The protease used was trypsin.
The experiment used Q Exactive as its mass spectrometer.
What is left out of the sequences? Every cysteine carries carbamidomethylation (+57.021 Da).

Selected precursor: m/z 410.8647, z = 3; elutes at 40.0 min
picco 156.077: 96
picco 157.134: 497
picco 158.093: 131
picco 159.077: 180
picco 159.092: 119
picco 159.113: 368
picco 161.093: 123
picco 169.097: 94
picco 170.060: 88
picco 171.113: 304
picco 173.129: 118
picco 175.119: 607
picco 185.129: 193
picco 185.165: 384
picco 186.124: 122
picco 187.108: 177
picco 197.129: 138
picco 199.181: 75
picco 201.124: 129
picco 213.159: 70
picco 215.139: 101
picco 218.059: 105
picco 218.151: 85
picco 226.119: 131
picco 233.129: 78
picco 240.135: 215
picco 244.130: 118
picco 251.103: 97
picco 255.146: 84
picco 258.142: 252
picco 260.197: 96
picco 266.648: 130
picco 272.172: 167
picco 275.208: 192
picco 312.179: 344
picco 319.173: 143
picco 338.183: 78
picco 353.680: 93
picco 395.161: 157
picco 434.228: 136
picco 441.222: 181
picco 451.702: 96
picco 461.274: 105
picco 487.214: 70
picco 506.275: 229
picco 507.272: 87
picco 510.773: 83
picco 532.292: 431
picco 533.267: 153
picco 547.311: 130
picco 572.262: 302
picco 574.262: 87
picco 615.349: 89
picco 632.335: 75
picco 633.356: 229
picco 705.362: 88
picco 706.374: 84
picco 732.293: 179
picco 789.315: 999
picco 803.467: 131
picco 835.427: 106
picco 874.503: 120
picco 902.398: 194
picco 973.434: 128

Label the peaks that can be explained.
y6 (789.315), y1 (175.119), y2 (312.179), y4 (572.262), b3 (258.142), b3-H2O (240.135), y7 (902.398), y3 (441.222), b2 (159.077), y5 (732.293), y6 2+ (395.161), y1-NH3 (158.093), y8 (973.434), y7 2+ (451.702)

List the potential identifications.
ASVALGCMEHR
Match probability: 99%
Next best: none

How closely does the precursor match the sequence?
With a calculated m/z of 410.8621, the error comes to +6.3 ppm.